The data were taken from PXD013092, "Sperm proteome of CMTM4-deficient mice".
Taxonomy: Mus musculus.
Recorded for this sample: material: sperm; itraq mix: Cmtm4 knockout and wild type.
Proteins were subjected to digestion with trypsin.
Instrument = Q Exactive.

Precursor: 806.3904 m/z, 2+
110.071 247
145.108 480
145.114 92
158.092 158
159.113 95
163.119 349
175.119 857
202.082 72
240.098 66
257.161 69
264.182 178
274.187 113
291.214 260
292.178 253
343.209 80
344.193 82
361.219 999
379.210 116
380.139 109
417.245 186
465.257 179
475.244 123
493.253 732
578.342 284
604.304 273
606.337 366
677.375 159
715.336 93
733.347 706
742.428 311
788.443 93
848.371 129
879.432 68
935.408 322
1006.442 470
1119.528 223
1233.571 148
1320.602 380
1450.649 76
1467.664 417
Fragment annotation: 175.119 y1 +R, 274.187 y2 +V, 361.219 y3 +S, 604.304 y5 +QD, 733.347 y6 +E, 848.371 y7 +D, 935.408 y8 +S, 1006.442 y9 +A, 1119.528 y10 +L, 1233.571 y11 +N, 1320.602 y12 +S, 292.178 b1 +[iTRAQ4plex]-F, 379.210 b2 +S, 493.253 b3 +N, 606.337 b4 +L, 677.375 b5 +A, 879.432 b7 +SD, 158.092 y1-NH3, 257.161 y2-NH3, 343.209 y3-H2O, 344.193 y3-NH3, 715.336 y6-H2O, 475.244 b3-H2O, 264.182 a1, 465.257 a3, 578.342 a4, 202.082 int SN, 145.108 cleaved tag
Best match: [iTRAQ4plex]-FSNLASDEQDSVR (99%)
Mods: an iTRAQ 4-plex tag on the N-terminus; Bonds covered: 11 of 12; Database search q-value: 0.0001; Species: Mus musculus; Observed mass: 1610.766 Da; Cleavage: one end was not made by the enzyme; Residues whose order the peaks leave open: Q9-D10